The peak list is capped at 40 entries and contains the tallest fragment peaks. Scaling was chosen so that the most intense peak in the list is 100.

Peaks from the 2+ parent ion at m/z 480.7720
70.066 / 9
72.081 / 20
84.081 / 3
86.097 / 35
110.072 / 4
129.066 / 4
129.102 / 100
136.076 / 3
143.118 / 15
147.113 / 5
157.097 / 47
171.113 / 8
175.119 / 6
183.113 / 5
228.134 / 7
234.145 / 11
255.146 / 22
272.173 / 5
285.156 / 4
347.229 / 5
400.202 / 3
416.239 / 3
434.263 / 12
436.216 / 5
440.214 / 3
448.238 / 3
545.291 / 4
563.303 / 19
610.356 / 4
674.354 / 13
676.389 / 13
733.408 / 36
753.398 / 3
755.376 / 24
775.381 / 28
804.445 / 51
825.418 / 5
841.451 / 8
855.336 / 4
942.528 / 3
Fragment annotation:
147.113: y1 +K
234.145: y2 +S
347.229: y3 +L
434.263: y4 +S
563.303: y5 +E
676.389: y6 +I
733.408: y7 +G
804.445: y8 +A
157.097: b2 +GV
228.134: b3 +A
285.156: b4 +G
545.291: y5-H2O
129.102: a2
129.066: AG internal
143.118: VA-CO internal
171.113: VA internal
72.081: Imm-V
84.081: Imm-K-NH3
86.097: Imm-L/I
Peptide: GVAGIESLSK (almost certain)
PTMs: none
Elemental formula: C41H73N11O15
Calculated mass: 959.5288 Da
Share of listed intensity explained: 71%
Source protein: Large ribosomal subunit protein uL10 (rpl10p, A0A060HH77)
Position in protein: 77-86
Species: Nitrososphaera viennensis
Measured neutral mass: 959.529 Da
Residues whose order the peaks leave open: G1-V2

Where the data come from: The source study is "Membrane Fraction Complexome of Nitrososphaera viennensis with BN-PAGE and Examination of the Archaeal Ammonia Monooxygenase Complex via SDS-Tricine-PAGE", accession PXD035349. Organism of origin: Nitrososphaera viennensis EN76. Experimental condition: strain: EN76; material: membrane fraction; medium: freshwater medium with ammonium chloride and pyruvate; setting: continuous bioreactor culture; extract: n-dodecyl-beta-D-maltoside solubilised membrane proteins, gel bands. Digestion: trypsin. Which instrument? Q Exactive HF. Fragment peaks have been charge-reduced to 1+ wherever their charge could be determined.